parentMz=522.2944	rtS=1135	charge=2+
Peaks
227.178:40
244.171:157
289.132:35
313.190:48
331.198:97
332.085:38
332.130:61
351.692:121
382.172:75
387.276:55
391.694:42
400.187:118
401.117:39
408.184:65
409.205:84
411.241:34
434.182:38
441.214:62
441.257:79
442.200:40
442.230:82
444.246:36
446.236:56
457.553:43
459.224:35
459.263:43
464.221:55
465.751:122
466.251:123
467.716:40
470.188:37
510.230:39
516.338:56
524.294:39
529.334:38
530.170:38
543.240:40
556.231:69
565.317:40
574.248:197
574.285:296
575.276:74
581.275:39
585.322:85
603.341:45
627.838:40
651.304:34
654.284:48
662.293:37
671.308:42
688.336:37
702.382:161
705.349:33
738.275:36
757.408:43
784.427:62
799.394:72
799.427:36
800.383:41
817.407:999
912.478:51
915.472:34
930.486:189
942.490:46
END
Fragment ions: y3 +SPK = 331.198, y4 +Q = 459.263, y5 +D = 574.285, y6 +K = 702.382, y6++ = 351.692, y7 +D = 817.407, y7++ = 409.205, y8 +I = 930.486, y8++ = 465.751, b2 +LI = 227.178, b5 +DKD = 585.322, y3-H2O = 313.190, y4-NH3 = 442.230, y7-H2O = 799.394, y7-NH3 = 800.383, y8-H2O = 912.478, int. KDQS = 459.224, y8++ 13C = 466.251
Top hit: LIDKDQSPK
ID confidence: 99%
Monoisotopic mass: 1042.5659 Da
Mass error: +8.0 ppm
Matched intensity: 52%
Backbone bonds with an ion: 6 of 8
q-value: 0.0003
From protein: 3-hydroxyisobutyryl-CoA hydrolase, mitochondrial (HIBCH, Q6NVY1)
Location: 350-358
Peptide ends: one end was not made by the enzyme

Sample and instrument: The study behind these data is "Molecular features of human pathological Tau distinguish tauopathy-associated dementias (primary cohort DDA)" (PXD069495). Sample origin: Homo sapiens. Sample conditions: material: cerebral cortex; clinical group: chronic traumatic encephalopathy; extract: sarkosyl-insoluble fraction. Protease: trypsin. The spectra were recorded on timsTOF Pro.